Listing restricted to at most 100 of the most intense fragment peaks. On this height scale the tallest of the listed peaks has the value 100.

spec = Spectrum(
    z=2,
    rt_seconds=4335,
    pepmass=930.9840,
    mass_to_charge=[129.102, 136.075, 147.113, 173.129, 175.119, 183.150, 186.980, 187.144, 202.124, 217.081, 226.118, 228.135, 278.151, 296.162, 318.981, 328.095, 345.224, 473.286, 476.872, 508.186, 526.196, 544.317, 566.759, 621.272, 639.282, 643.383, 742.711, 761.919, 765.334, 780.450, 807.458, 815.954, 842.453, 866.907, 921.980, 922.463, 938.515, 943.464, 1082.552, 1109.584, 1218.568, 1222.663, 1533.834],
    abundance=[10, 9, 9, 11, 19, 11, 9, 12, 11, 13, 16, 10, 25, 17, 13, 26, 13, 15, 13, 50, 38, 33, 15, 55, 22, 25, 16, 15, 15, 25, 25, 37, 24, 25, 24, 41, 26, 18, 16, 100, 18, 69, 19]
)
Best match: C[Pyro-carbamidomethyl]SPPTLLGNSAHVAQGLR
Reliability: 0.75
Explained peaks: 175.119 -> y1, 278.151 -> int(PPT-H2O), 296.162 -> int(PPT), 328.095 -> b3, 345.224 -> y3, 473.286 -> y4, 508.186 -> b5-H2O, 526.196 -> b5, 544.317 -> y5, 621.272 -> b6-H2O, 639.282 -> b6, 643.383 -> y6, 780.450 -> y7, 815.954 -> y16(2+), 921.980 -> parent-H2O(2+), 922.463 -> parent-NH3(2+), 938.515 -> y9, 1109.584 -> y11, 1218.568 -> b12, 1222.663 -> y12, 1533.834 -> y15

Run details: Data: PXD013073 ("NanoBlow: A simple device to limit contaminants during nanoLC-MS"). Sample organism: Mus musculus. Conditions of this sample: material: brain tryptic digest; dose: 100 ng peptide injected. The sample was digested using trypsin. Data were collected with HCD fragmentation on Q Exactive.